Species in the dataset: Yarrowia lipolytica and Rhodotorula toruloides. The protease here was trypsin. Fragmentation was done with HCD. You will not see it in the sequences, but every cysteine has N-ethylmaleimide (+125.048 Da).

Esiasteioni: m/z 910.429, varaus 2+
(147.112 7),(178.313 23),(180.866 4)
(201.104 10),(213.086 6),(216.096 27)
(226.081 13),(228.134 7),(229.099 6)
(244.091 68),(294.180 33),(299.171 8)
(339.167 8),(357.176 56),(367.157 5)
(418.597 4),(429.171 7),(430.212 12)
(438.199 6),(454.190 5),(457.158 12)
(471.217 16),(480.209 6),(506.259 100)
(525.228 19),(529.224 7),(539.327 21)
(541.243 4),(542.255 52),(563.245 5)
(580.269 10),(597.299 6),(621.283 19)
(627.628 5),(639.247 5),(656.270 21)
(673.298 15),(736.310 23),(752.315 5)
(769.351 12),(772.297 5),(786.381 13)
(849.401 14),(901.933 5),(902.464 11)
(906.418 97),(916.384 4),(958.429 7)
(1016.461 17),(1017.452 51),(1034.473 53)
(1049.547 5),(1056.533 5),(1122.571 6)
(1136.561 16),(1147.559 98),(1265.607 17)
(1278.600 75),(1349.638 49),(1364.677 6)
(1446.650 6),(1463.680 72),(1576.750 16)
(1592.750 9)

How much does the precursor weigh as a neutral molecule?
It comes to 1818.843 Da, via (m/z − 1.00728) × 2.

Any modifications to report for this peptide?
No reportable modification.

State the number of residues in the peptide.
16 residues.

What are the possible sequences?
1) NELNAMIQGIDDPDFK (prob. 0.99)

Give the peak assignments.
y1 +K = 147.112 | y2 +F = 294.180 | y4 +PD = 506.259 | y5 +D = 621.283 | y6 +D = 736.310 | y7 +I = 849.401 | y8 +G = 906.418 | y9 +Q = 1034.473 | y10 +I = 1147.559 | y11 +M = 1278.600 | y12 +A = 1349.638 | y13 +N = 1463.680 | y14 +L = 1576.750 | b2 +NE = 244.091 | b3 +L = 357.176 | b4 +N = 471.217 | b5 +A = 542.255 | b6 +M = 673.298 | b7 +I = 786.381 | y9-H2O = 1016.461 | y9-NH3 = 1017.452 | y13-NH3 = 1446.650 | b2-H2O = 226.081 | b3-H2O = 339.167 | b4-NH3 = 454.190 | b5-NH3 = 525.228 | b6-NH3 = 656.270 | b7-NH3 = 769.351 | a2 = 216.096 | internal DP = 213.086 | internal LN = 228.134 | internal LNA = 299.171 | internal LNAM = 430.212